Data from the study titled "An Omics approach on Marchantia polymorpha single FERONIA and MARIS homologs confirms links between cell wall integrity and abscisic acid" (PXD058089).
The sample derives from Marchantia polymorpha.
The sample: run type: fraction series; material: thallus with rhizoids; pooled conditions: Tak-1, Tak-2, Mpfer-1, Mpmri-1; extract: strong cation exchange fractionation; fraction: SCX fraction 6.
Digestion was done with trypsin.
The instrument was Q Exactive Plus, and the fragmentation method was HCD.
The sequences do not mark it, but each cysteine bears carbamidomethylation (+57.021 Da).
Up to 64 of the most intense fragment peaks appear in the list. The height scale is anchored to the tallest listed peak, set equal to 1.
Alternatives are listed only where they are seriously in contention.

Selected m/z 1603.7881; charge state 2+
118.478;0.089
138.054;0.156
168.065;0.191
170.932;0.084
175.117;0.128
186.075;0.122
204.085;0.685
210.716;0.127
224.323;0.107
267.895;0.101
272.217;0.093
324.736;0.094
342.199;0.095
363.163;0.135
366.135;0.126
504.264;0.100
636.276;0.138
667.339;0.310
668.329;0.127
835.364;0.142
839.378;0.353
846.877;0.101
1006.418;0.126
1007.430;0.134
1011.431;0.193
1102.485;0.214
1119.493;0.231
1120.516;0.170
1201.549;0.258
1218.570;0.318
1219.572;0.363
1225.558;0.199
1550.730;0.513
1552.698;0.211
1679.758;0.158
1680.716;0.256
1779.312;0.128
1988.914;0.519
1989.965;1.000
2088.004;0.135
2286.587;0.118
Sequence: YAQICQANGLVPIVEPEVTLGDGDYSIER (confidence 90%)
Mods: only the fixed ones
Calculated mass: 3205.5601 Da
Precursor error: +0.5 ppm
Intensity explained: 45%
Bond coverage: 14 of 28
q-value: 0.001
From protein: Fructose-bisphosphate aldolase (AXG93_684s1190, A0A176W6T7)
Observed mass: 3205.562 Da
Matched peaks: 175.117 (y1); 342.199 (internal IVE); 363.163 (b3); 504.264 (y4); 636.276 (b5); 667.339 (y5); 835.364 (b7); 839.378 (y7); 1006.418 (b9); 1007.430 (b9+i); 1011.431 (y9); 1102.485 (b10-NH3); 1201.549 (b11-NH3); 1218.570 (b11); 1219.572 (b11+i); 1225.558 (y11); 1550.730 (y14); 1679.758 (y15); 2088.004 (y19)